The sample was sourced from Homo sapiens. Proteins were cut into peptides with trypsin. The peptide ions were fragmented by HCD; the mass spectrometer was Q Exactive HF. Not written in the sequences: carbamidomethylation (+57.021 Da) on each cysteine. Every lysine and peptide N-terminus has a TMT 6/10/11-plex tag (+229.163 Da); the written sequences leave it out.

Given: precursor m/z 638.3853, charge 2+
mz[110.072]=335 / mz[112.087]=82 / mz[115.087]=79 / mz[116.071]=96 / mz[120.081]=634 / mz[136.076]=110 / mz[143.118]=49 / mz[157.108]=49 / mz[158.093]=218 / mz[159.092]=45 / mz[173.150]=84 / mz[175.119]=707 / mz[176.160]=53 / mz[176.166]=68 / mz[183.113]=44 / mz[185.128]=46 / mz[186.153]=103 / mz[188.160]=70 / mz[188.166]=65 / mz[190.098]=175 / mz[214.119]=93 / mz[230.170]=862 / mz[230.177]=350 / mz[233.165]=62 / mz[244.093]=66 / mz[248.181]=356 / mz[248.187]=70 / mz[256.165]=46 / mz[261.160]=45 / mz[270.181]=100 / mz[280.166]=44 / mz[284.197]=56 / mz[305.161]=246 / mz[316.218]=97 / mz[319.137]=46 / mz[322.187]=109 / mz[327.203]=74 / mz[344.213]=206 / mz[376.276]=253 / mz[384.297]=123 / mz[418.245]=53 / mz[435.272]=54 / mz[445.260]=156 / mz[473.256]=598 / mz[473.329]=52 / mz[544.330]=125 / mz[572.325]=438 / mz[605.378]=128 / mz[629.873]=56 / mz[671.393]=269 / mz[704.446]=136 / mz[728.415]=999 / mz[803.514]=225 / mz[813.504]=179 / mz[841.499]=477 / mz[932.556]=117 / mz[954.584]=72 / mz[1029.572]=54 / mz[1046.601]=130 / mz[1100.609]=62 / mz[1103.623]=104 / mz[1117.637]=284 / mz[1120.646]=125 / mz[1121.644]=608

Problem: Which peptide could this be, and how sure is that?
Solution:
#1 NEVVGLIFR - high

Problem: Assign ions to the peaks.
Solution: 112.087 (imm R-NH3), 120.081 (imm F), 157.108 (y1-H2O), 158.093 (y1-NH3), 175.119 (y1), 230.170 (intact tag), 233.165 (internal IF-CO), 256.165 (internal VVG), 261.160 (internal IF), 270.181 (internal VGL), 284.197 (internal GLI), 305.161 (y2-NH3), 316.218 (a1), 322.187 (y2), 344.213 (b1), 418.245 (y3-NH3), 435.272 (y3), 445.260 (a2), 473.256 (b2), 544.330 (a3), 572.325 (b3), 605.378 (y5), 629.873 (precursor-NH3²⁺), 671.393 (b4), 704.446 (y6), 728.415 (b5), 803.514 (y7), 813.504 (a6), 841.499 (b6), 932.556 (y8), 954.584 (b7)

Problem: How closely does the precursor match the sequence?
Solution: Calculated m/z: 638.3848; error: +0.9 ppm.

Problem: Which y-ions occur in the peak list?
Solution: y1, y2, y3, y5, y6, y7 and y8.

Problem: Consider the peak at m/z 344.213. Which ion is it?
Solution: You are looking at b1 at m/z 344.213, which corresponds to the first residue (N), charge 1+.

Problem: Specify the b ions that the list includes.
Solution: b1, b2, b3, b4, b5, b6 and b7.